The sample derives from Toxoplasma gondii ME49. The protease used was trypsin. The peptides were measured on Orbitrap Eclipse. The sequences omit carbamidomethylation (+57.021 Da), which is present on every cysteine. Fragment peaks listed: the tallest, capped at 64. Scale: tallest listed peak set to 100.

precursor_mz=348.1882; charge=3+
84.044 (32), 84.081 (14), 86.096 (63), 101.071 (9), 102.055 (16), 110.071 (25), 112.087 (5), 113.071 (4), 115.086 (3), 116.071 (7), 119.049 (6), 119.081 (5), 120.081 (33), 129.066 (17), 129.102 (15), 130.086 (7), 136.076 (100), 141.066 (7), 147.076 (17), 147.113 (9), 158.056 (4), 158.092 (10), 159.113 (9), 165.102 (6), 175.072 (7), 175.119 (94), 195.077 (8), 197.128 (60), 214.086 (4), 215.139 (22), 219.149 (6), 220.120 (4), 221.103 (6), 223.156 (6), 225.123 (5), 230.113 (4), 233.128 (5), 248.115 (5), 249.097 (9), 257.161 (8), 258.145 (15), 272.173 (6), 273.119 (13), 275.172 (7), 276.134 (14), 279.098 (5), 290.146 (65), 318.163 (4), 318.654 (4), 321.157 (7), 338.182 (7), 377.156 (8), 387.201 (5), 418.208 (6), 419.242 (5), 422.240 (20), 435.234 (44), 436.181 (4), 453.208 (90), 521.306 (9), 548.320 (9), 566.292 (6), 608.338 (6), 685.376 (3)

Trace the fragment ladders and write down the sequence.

Precursor: m/z 348.1882; charge: 3+; neutral mass: 1041.543 Da.

y-ion ladder, read starting at the C-terminus, from H2O plus a proton (19.018):
y1 175.119: +156.101 = R
y2 338.182: +163.063 = Y
y3 435.234: +97.052 = P
y4 548.320: +113.086 = L/I
y5 685.376: +137.056 = H
From the last y ion up to MH+: 357.17 = an unread stretch

What the steps support is <357.17>HLPYR; they leave the rest open. Read L as L or I.

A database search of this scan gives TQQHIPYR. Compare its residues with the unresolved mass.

357.17 = TQQ (calculated 357.165)
The whole peptide comes to 1041.536 Da, against 1041.543 measured.

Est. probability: 0.90
Peak identities: imm(Y) = 136.076 | y1 = 175.119 | imm(L/I) = 86.096 | y3 = 435.234 | imm(Q-NH3) = 84.044 | imm(H) = 110.071 | y1-NH3 = 158.092 | imm(Q) = 101.071 | y4 = 548.320 | y2 = 338.182 | y2-NH3 = 321.157 | y3-NH3 = 418.208 | imm(R-NH3) = 112.087 | b4^2+ = 248.115 | b2 = 230.113 | y5 = 685.376